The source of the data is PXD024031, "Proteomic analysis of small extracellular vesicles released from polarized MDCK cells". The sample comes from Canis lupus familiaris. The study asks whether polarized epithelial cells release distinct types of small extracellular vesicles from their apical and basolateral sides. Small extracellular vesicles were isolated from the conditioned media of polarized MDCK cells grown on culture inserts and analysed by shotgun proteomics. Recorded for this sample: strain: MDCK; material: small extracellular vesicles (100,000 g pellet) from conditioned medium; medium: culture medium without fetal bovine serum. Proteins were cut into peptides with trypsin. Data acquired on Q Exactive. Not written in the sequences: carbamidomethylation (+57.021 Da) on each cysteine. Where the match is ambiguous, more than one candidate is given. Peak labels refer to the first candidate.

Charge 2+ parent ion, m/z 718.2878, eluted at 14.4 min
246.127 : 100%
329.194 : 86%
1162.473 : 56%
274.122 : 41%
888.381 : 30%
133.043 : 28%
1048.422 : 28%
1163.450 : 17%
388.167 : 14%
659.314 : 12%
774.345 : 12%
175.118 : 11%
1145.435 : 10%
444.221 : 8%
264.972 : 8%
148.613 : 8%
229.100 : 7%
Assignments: y1 (175.118); y3 (329.194); y4 (444.221); y6 (659.314); y7 (774.345); y8 (888.381); y9 (1048.422); y10 (1162.473); b2 (274.122); b3 (388.167); y10-NH3 (1145.435); a1 (133.043); a2 (246.127)
Likeliest peptide: CLNCNDNTDGPR
Estimated confidence: very high
Could also be: none found
Mods: only the fixed ones
Formula: C53H86N20O23S2
Mass error: -0.4 ppm
Backbone bonds with an ion: 8 of 11
Precursor neutral mass: 1434.561 Da